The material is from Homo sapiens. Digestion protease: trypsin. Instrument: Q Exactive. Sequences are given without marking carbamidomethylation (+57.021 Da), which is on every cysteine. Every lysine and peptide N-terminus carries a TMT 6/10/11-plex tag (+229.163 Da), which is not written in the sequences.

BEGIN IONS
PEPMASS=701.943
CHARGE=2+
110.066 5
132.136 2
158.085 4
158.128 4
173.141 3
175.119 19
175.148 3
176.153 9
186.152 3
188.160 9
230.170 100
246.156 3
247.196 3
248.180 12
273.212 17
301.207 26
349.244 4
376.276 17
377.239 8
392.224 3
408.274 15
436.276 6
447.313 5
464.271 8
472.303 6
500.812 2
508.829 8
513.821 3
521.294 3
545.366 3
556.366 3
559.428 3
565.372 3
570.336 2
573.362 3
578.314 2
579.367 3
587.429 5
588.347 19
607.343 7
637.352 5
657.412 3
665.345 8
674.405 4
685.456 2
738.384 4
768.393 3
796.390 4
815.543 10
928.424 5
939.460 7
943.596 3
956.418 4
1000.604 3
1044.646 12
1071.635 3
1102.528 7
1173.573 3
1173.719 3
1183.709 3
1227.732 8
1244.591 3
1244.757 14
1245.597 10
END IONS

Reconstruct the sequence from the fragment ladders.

The precursor's neutral mass is 1401.871 Da, given m/z 701.943 and charge 2+.

Stepping through the y ions from the C-terminus, beginning from water plus a proton (19.018):
y1 175.119: +156.101 = R
y2 246.156: +71.037 = A
y ion 588.347: +342.191 = a mass that would fit R + W
End of the y ladder to MH+: 814.53 = unidentified residues

b ladder as read from the N-terminus, with a proton (1.007) as the base:
b1 587.429: +586.422 = K(+229.16) with the terminal +229.16
b3 815.543: +228.114 = a mass that would fit D + L/I, or E + V
b4 943.596: +128.053 = Q
b5 1044.646: +101.050 = T
Subtract the last b ion from the whole peptide (MH+, less water): 340.22 = unidentified residues

Joining the ladders at b 1044.646 and y 246.156: 113.08 = L/I

Result: K<gap 228.114>QTLAR, incomplete where a mass is shown. Mass does not tell L from I, so L stands for either.

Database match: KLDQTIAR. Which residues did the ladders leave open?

LD weighs 228.111, for the gap of 228.114.
Total: 1401.871 Da calculated, 1401.871 Da from the precursor.

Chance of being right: 0.98
Peak annotations:
ion	m/z
y1	175.119
y2	246.156
y5	588.347
b1	587.429
b3	815.543
b4	943.596
b4^2+	472.303
b5	1044.646
b6^2+	579.367
y5-H2O	570.336
b5-H2O^2+	513.821
a1	559.428
intact tag	230.170